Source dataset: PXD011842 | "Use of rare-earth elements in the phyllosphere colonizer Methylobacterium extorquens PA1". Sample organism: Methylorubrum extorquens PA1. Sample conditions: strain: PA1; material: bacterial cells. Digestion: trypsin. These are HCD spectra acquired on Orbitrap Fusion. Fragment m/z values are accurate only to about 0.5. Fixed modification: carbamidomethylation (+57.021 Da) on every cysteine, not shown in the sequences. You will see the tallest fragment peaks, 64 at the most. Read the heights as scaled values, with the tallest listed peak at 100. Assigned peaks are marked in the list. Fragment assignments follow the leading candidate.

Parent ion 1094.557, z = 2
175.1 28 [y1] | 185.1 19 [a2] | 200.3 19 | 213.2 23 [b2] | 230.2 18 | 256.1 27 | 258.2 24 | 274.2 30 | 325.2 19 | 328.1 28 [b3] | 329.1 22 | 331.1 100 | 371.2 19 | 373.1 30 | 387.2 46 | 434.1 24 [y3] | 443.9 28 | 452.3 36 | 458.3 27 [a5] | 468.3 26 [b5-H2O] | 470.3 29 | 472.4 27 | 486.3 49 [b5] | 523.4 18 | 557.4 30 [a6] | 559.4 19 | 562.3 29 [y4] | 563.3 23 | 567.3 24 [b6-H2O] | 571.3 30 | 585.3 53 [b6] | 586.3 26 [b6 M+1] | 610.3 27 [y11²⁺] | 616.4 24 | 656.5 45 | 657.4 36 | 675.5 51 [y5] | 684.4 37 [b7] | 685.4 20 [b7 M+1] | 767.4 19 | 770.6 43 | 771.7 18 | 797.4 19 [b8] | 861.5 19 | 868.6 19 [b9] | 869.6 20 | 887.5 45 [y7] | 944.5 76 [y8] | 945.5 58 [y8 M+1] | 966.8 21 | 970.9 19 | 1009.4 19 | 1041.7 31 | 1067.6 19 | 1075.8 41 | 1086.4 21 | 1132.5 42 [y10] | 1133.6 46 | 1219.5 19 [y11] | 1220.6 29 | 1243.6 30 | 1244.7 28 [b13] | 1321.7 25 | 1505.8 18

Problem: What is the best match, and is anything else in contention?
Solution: LVDSAVVLATSGMGPDLQMQR [0.99]

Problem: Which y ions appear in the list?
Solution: y1, y3, y4, y5, y7, y8, y10 and y11.

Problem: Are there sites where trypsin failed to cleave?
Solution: There are none.

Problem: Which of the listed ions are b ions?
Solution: b2, b3, b5, b6, b7, b8, b9 and b13.

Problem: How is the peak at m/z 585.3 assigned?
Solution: Peak m/z 585.3 -> b6: the first 6 residues (LVDSAV), charge 1+.